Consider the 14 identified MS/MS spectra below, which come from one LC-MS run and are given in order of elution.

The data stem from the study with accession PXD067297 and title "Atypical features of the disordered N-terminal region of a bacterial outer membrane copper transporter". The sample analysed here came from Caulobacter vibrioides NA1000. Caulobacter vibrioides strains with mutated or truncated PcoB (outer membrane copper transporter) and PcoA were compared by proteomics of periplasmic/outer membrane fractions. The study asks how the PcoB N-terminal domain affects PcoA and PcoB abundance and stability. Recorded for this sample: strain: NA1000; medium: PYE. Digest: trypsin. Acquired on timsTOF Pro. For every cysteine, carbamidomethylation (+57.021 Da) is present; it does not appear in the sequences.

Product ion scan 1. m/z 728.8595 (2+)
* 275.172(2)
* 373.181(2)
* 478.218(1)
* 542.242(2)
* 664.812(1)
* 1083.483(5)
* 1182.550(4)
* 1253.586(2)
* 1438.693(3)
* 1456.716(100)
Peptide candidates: {"RTDHGETSAQVAGK": "highly likely"}
Calculated monoisotopic mass: 1455.7066 Da | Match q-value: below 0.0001 | Species: Caulobacter vibrioides
Ion assignments:
| m/z | ion |
|---|---|
| 275.17 | y3 +AGK |
| 373.18 | b3 +RTD |
| 478.22 | b9^2 |
| 1083.48 | b10 +Q |
| 542.24 | b10^2 |
| 1182.55 | b11 +V |
| 1253.59 | b12 +A |
| 1456.72 | precursor |

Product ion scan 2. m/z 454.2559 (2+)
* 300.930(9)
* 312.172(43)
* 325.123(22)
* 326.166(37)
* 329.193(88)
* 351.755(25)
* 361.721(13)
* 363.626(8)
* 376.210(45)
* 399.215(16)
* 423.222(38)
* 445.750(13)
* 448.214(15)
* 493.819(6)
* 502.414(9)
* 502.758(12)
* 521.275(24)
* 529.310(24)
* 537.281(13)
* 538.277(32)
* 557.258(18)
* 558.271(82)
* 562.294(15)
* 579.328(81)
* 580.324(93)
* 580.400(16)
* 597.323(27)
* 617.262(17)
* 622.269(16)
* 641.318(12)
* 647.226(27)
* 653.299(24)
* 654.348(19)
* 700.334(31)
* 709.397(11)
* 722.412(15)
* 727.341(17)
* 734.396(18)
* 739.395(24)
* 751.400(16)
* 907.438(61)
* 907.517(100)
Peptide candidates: {"RPPIDPGR": "highly likely"}
Calculated monoisotopic mass: 906.5035 Da | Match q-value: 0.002 | Species: Caulobacter vibrioides
Ion assignments:
| m/z | ion |
|---|---|
| 329.19 | y3 +PGR |
| 654.35 | y6 +PID |
| 751.40 | y7 +P |
| 376.21 | y7^2 |
| 579.33 | b5 |
| 312.17 | y3-NH3 |
| 734.40 | y7-NH3 |
| 562.29 | b5-NH3 |
| 445.75 | precursor-NH3^2 |
| 423.22 | internal PPID |

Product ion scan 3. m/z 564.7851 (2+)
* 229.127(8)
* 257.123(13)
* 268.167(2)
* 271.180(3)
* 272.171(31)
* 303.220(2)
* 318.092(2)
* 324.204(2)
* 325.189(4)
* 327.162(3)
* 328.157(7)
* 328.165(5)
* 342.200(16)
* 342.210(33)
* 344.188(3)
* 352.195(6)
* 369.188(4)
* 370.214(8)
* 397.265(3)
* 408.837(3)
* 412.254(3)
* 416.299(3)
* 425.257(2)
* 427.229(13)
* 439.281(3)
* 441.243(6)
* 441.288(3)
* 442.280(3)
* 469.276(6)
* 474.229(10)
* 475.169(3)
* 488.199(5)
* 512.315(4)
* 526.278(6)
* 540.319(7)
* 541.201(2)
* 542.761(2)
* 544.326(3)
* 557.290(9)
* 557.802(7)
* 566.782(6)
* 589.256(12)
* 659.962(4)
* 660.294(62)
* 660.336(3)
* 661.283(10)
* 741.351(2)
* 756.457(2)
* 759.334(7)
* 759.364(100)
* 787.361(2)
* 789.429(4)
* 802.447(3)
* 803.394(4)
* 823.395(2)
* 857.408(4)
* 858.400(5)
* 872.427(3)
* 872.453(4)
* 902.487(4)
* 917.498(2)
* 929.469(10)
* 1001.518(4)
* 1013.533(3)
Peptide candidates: {"AGAGIVADSDPR": "almost certain"}
Calculated monoisotopic mass: 1127.5571 Da | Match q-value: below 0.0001 | Species: Caulobacter vibrioides
Ion assignments:
| m/z | ion |
|---|---|
| 272.17 | y2 +PR |
| 474.23 | y4 +SD |
| 589.26 | y5 +D |
| 660.29 | y6 +A |
| 759.36 | y7 +V |
| 872.45 | y8 +I |
| 929.47 | y9 +G |
| 257.12 | b4 |
| 370.21 | b5 +I |
| 469.28 | b6 +V |
| 540.32 | b7 +A |
| 857.41 | b10 +DSD |
| 369.19 | y3-H2O |
| 741.35 | y7-H2O |
| 352.20 | b5-H2O |
| 229.13 | a4 |
| 318.09 | internal DSD |

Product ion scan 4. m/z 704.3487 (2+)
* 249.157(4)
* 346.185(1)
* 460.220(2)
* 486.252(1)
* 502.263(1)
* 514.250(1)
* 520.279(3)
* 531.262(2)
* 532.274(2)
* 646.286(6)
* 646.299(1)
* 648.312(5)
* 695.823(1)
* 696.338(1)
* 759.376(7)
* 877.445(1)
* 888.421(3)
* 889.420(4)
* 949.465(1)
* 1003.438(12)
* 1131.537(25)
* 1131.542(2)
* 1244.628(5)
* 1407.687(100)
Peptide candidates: {"YLKDELDANGNR": "almost certain"}
Calculated monoisotopic mass: 1406.6790 Da | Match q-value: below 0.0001 | Species: Caulobacter vibrioides
Ion assignments:
| m/z | ion |
|---|---|
| 346.19 | y3 +GNR |
| 460.22 | y4 +N |
| 531.26 | y5 +A |
| 646.29 | y6 +D |
| 759.38 | y7 +L |
| 888.42 | y8 +E |
| 1003.44 | y9 +D |
| 1131.54 | y10 +K |
| 1244.63 | y11 +L |
| 520.28 | b4 |
| 877.45 | b7 +ELD |
| 502.26 | b4-H2O |
| 249.16 | a2 |
| 695.82 | precursor-NH3^2 |
| 1407.69 | precursor |

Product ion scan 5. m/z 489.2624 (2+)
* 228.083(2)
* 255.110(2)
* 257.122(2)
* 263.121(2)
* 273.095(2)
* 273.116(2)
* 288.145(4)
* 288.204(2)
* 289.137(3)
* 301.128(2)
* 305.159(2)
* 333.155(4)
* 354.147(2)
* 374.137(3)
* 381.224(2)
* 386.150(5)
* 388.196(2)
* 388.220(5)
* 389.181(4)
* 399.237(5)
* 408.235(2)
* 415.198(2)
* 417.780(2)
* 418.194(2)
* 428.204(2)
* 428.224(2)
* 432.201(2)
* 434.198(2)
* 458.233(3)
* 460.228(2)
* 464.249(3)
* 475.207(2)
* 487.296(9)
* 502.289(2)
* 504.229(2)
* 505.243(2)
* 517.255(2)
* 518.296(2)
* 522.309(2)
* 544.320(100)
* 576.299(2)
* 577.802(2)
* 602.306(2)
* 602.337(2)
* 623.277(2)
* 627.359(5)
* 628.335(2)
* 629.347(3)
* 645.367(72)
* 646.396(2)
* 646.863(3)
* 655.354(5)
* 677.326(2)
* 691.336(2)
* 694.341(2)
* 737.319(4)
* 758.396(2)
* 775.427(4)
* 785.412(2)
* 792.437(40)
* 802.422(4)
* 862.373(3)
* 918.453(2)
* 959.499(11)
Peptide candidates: {"ANFTGAQLR": "almost certain"}
Calculated monoisotopic mass: 976.5090 Da | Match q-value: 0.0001 | Species: Caulobacter vibrioides
Ion assignments:
| m/z | ion |
|---|---|
| 288.20 | y2 +LR |
| 487.30 | y4 +AQ |
| 544.32 | y5 +G |
| 645.37 | y6 +T |
| 792.44 | y7 +F |
| 333.16 | b3 +ANF |
| 434.20 | b4 +T |
| 399.24 | y3-NH3 |
| 627.36 | y6-H2O |
| 628.34 | y6-NH3 |
| 305.16 | a3 |
| 257.12 | internal GAQ |

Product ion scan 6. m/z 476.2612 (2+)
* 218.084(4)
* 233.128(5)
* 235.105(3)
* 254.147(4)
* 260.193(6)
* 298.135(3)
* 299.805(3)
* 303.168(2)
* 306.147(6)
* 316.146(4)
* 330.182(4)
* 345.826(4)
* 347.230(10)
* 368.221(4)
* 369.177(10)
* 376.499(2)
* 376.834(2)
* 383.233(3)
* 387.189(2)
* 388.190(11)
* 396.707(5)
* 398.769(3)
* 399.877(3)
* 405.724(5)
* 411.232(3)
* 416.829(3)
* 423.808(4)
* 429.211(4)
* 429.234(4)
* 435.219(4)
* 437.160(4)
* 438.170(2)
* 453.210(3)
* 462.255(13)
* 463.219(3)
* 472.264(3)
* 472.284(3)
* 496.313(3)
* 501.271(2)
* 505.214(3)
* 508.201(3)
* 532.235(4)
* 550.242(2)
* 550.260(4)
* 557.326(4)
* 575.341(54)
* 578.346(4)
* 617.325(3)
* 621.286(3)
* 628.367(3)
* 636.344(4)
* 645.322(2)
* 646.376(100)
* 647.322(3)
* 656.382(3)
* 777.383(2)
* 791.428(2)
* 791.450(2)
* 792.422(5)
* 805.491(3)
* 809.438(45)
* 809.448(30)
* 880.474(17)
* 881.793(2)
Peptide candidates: {"AAYALDSLK": "almost certain"}
Calculated monoisotopic mass: 950.5073 Da | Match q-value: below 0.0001 | Species: Caulobacter vibrioides
Ion assignments:
| m/z | ion |
|---|---|
| 260.19 | y2 +LK |
| 347.23 | y3 +S |
| 462.26 | y4 +D |
| 575.34 | y5 +L |
| 646.38 | y6 +A |
| 809.44 | y7 +Y |
| 880.47 | y8 +A |
| 306.15 | b3 +AAY |
| 557.33 | y5-H2O |
| 628.37 | y6-H2O |
| 791.43 | y7-H2O |
| 792.42 | y7-NH3 |
| 396.71 | y7-NH3^2 |
| 472.26 | b5-H2O |
| 235.11 | internal AY |
| 387.19 | internal ALDS |
| 429.23 | internal LDSL |
| 463.22 | internal YALD |

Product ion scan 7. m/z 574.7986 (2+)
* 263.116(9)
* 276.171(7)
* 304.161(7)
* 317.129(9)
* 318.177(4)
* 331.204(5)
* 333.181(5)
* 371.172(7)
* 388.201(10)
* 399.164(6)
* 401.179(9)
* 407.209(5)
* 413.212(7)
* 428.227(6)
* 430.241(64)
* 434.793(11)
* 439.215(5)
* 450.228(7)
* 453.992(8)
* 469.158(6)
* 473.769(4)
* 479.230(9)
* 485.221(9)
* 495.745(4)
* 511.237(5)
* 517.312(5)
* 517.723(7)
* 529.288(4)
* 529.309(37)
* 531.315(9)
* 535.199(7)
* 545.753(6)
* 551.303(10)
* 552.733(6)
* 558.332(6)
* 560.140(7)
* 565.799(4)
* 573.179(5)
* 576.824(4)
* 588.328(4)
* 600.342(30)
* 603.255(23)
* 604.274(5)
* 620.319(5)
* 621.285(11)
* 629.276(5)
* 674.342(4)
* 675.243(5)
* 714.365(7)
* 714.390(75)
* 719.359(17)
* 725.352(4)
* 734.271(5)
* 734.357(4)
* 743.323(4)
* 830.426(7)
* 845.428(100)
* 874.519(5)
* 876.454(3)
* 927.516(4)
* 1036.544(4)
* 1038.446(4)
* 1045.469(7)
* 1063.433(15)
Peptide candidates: {"FGVMNAVPASR": "almost certain"}
Calculated monoisotopic mass: 1147.5808 Da | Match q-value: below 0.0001 | Species: Caulobacter vibrioides
Ion assignments:
| m/z | ion |
|---|---|
| 430.24 | y4 |
| 529.31 | y5 +V |
| 600.34 | y6 +A |
| 714.39 | y7 +N |
| 845.43 | y8 +M |
| 304.16 | b3 +FGV |
| 719.36 | b7 |
| 413.21 | y4-NH3 |
| 603.26 | b6-NH3 |
| 276.17 | a3 |
| 565.80 | precursor-H2O^2 |
| 317.13 | internal MNA |

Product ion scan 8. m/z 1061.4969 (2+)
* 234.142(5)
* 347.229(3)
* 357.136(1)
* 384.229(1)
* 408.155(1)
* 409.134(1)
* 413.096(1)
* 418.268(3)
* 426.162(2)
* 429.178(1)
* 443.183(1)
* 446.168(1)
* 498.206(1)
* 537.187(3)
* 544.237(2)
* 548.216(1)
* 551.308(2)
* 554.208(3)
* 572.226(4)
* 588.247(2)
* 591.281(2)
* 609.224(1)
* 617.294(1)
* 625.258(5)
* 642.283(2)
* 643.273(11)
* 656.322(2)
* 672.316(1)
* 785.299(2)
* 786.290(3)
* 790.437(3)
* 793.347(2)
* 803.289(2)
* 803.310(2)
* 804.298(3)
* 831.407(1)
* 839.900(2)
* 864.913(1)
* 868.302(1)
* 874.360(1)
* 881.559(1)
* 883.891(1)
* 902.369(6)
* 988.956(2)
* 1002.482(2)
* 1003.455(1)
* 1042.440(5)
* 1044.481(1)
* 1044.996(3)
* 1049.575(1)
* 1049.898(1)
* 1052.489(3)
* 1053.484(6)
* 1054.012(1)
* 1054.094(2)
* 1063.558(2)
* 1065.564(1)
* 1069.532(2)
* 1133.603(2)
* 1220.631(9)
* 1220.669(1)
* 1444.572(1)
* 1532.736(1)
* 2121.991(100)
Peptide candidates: {"ENEAQACVSAGNTGALMAISK": "almost certain"}
Calculated monoisotopic mass: 2120.9831 Da | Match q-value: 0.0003 | Species: Caulobacter vibrioides
Ion assignments:
| m/z | ion |
|---|---|
| 234.14 | y2 +SK |
| 347.23 | y3 +I |
| 418.27 | y4 +A |
| 790.44 | y8 |
| 1133.60 | y12 |
| 1220.63 | y13 +S |
| 839.90 | y17^2 |
| 572.23 | b5 |
| 643.27 | b6 +A |
| 803.29 | b7 +C |
| 902.37 | b8 +V |
| 1532.74 | y16-H2O |
| 831.41 | y17-NH3^2 |
| 426.16 | b4-H2O |
| 625.26 | b6-H2O |
| 785.30 | b7-H2O |
| 1042.44 | b10-H2O |
| 544.24 | a5 |
| 1052.49 | precursor-H2O^2 |
| 2121.99 | precursor |

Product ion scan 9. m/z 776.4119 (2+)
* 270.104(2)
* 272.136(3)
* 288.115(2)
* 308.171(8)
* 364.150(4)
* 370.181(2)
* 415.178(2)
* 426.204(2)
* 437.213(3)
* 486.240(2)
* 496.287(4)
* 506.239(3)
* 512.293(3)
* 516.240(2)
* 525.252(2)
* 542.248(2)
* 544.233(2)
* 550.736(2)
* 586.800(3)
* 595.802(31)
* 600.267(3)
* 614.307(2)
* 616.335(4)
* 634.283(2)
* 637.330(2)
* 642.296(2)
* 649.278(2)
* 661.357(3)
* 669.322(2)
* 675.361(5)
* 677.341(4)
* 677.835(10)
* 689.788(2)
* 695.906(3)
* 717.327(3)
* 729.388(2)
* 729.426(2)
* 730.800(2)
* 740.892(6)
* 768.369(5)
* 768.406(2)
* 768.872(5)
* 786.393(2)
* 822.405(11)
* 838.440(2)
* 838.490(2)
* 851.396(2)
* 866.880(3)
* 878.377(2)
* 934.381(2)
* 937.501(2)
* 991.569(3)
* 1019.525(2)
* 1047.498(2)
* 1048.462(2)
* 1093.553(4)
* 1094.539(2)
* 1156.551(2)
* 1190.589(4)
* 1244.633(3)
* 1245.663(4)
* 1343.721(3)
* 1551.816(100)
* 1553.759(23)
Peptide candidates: {"AHVESIDAIAAEAVR": "highly likely"}
Calculated monoisotopic mass: 1550.8053 Da | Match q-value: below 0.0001 | Species: Caulobacter vibrioides
Ion assignments:
| m/z | ion |
|---|---|
| 616.34 | y6 |
| 729.43 | y7 +I |
| 1244.63 | y12 |
| 1343.72 | y13 +V |
| 740.89 | y14^2 +H |
| 308.17 | b3 +AHV |
| 437.21 | b4 +E |
| 637.33 | b6 +SI |
| 614.31 | y12-NH3^2 |
| 506.24 | b5-H2O |
| 1551.82 | precursor |

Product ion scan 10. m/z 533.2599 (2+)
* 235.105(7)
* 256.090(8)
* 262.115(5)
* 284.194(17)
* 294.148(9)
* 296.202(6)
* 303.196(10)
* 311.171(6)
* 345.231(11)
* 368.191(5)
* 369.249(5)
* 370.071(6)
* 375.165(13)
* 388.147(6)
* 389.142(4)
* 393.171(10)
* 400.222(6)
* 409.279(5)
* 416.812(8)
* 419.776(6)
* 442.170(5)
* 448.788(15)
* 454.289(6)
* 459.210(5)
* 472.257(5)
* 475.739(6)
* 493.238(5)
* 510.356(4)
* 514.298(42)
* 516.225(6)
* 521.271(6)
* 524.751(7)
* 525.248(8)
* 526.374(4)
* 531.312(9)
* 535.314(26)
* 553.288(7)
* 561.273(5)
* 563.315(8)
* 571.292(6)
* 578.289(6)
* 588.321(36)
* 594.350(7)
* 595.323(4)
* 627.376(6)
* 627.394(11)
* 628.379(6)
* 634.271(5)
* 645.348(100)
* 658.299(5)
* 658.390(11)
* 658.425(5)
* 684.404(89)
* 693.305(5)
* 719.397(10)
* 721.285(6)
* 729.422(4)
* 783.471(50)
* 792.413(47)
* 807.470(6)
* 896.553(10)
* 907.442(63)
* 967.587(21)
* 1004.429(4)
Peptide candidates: {"ASDFGGWLGR": "almost certain"}
Calculated monoisotopic mass: 1064.5039 Da | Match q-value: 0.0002 | Species: Caulobacter vibrioides
Ion assignments:
| m/z | ion |
|---|---|
| 345.23 | y3 +LGR |
| 531.31 | y4 +W |
| 588.32 | y5 +G |
| 645.35 | y6 +G |
| 792.41 | y7 +F |
| 907.44 | y8 +D |
| 721.29 | b7 |
| 571.29 | y5-NH3 |
| 256.09 | b3-H2O |
| 524.75 | precursor-NH3^2 |
| 525.25 | precursor-NH3^2 isotope |
Apparently also in the isolation window: VAIVGLPNVGK (2+, m/z 533.83): b3 284.19, y5 514.30, y7 684.40, y8 783.47, y9 896.55, y10 967.59

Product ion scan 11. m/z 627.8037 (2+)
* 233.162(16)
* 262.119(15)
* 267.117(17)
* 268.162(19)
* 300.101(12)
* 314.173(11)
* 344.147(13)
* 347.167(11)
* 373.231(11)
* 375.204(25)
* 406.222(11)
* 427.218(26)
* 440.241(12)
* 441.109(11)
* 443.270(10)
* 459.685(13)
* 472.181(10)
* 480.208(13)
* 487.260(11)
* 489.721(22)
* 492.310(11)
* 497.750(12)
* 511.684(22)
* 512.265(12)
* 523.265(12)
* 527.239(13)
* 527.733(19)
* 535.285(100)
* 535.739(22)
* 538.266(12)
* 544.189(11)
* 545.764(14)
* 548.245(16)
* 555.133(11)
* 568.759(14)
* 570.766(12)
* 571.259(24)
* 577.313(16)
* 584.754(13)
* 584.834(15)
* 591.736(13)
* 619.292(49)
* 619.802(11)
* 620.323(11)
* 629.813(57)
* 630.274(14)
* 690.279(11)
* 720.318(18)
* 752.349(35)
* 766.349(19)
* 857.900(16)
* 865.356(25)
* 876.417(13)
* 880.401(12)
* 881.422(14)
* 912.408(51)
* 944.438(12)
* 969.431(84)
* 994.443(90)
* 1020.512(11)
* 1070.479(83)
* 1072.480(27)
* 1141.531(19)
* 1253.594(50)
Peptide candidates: {"LFNQDDDLFK": "highly likely"}
Calculated monoisotopic mass: 1253.5928 Da | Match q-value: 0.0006 | Species: Caulobacter vibrioides
Ion assignments:
| m/z | ion |
|---|---|
| 752.35 | y6 |
| 880.40 | y7 +Q |
| 994.44 | y8 +N |
| 1141.53 | y9 +F |
| 571.26 | y9^2 |
| 375.20 | b3 +LFN |
| 233.16 | a2 |
| 619.29 | precursor-NH3^2 |

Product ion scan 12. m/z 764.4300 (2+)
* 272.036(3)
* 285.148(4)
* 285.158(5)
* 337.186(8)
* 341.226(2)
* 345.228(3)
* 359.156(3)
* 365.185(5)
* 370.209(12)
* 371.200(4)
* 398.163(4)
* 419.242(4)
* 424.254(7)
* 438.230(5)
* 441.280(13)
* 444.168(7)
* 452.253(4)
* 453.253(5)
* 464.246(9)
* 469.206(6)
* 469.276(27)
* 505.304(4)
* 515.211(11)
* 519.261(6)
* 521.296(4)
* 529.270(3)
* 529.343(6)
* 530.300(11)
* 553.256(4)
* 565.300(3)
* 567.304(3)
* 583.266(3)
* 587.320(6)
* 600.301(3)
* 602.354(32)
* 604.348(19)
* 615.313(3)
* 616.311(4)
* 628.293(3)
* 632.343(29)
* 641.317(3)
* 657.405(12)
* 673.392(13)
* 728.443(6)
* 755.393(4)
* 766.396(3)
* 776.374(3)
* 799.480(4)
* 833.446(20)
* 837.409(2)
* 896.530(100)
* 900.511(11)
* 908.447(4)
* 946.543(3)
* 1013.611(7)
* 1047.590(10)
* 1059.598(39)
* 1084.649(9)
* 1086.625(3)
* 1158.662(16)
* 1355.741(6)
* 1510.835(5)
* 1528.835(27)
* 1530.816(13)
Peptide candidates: {"ALGQVYPAAQALVAR": "highly likely"}
Calculated monoisotopic mass: 1526.8569 Da | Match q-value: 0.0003 | Species: Caulobacter vibrioides
Ion assignments:
| m/z | ion |
|---|---|
| 345.23 | y3 +VAR |
| 529.34 | y5 +AL |
| 657.41 | y6 +Q |
| 728.44 | y7 +A |
| 799.48 | y8 +A |
| 896.53 | y9 +P |
| 1059.60 | y10 +Y |
| 530.30 | y10^2 |
| 1158.66 | y11 +V |
| 370.21 | b4 |
| 469.28 | b5 +V |
| 632.34 | b6 +Y |
| 441.28 | y4-NH3 |
| 452.25 | b5-NH3 |
| 615.31 | b6-NH3 |
| 604.35 | a6 |
| 285.16 | internal GQV |

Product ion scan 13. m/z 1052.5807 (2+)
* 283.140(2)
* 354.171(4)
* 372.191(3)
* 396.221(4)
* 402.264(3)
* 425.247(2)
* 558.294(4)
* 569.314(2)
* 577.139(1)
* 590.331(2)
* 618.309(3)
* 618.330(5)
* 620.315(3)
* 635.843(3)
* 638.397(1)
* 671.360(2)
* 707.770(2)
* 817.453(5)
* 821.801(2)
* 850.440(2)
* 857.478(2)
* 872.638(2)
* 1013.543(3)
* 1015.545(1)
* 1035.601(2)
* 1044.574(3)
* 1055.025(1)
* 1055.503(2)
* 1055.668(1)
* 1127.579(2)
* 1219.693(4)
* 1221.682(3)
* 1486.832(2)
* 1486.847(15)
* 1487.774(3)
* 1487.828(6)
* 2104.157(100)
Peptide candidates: {"VNSAVFPGLQGGPLEHVIAAK": "highly likely"}
Calculated monoisotopic mass: 2103.1477 Da | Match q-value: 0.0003 | Species: Caulobacter vibrioides
Ion assignments:
| m/z | ion |
|---|---|
| 402.26 | y4 |
| 638.40 | y6 +HV |
| 1219.69 | y12 |
| 1486.83 | y15 +PGL |
| 817.45 | y16^2 +F |
| 372.19 | b4 |
| 618.33 | b6 +VF |
| 1013.54 | b10 |
| 1127.58 | b12 +GG |
| 283.14 | b3-H2O |
| 354.17 | b4-H2O |
| 590.33 | a6 |
| 2104.16 | precursor |

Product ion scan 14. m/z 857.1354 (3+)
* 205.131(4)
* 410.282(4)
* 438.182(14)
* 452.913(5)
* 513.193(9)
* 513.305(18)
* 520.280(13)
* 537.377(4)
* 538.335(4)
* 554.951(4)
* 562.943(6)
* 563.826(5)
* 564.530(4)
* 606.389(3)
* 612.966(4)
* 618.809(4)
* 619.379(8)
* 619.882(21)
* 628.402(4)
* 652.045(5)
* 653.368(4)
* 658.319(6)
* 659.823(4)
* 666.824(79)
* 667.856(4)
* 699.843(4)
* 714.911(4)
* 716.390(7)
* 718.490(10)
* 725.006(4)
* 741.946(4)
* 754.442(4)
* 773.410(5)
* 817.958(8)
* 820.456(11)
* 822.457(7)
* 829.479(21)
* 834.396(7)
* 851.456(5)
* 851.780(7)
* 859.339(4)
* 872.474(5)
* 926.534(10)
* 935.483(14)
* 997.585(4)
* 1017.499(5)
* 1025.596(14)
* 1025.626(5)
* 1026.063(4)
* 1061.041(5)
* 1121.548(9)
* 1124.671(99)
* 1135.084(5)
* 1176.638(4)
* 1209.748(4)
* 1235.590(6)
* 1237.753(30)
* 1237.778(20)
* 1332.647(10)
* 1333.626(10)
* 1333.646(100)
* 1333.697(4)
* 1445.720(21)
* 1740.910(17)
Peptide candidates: {"KYDLPVLPVVLPNGEDPATFTVGK": "highly likely"}
Calculated monoisotopic mass: 2568.3839 Da | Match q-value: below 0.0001 | Species: Caulobacter vibrioides
Ion assignments:
| m/z | ion |
|---|---|
| 820.46 | y8 |
| 935.48 | y9 +D |
| 1121.55 | y11 +GE |
| 1235.59 | y12 +N |
| 1332.65 | y13 +P |
| 666.82 | y13^2 |
| 1445.72 | y14 +L |
| 1740.91 | y17 +PVV |
| 520.28 | b4 |
| 716.39 | b6 +PV |
| 829.48 | b7 +L |
| 926.53 | b8 +P |
| 1025.60 | b9 +V |
| 513.31 | b9^2 |
| 1124.67 | b10 +V |
| 1237.75 | b11 +L |
| 619.38 | b11^2 |
| 817.96 | b15^2 |
| 658.32 | y13-NH3^2 |
| 851.46 | precursor-NH3^3 |
| 513.19 | internal PNGED |